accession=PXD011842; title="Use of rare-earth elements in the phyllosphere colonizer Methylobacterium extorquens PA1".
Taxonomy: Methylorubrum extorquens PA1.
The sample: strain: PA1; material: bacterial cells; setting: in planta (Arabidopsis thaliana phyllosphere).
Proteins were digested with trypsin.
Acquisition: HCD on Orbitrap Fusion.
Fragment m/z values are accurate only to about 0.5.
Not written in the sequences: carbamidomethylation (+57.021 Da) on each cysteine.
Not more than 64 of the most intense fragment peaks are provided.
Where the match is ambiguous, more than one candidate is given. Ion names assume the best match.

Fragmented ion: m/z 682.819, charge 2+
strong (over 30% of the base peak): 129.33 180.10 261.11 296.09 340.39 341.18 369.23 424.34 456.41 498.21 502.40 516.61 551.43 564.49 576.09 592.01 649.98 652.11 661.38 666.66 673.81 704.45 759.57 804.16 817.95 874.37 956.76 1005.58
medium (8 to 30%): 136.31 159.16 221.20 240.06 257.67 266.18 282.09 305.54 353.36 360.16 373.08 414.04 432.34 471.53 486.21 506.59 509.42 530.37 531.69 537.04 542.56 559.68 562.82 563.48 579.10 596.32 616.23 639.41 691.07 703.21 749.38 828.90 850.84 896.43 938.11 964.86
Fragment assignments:
- 516.61: y(5)
- 759.57: y(7)
- 874.37: y(8)
- 1005.58: y(9)
- 261.11: b(2)
- 360.16: b(3)
- 673.81: prec-H2O^2
Best match: LM[Oxidation]VMDQDGANVR (90%)
PTMs: oxidation on M2; Molecular formula: C54H93N17O20S2; Monoisotopic mass: 1363.6224 Da; Share of listed intensity explained: 15%; Protein match: Tol-Pal system protein TolB (tolB, A0AAX3WHL1); Position in protein: 192-203; Stretches of unproven order: L1-M2, Q6-D7, G8-R12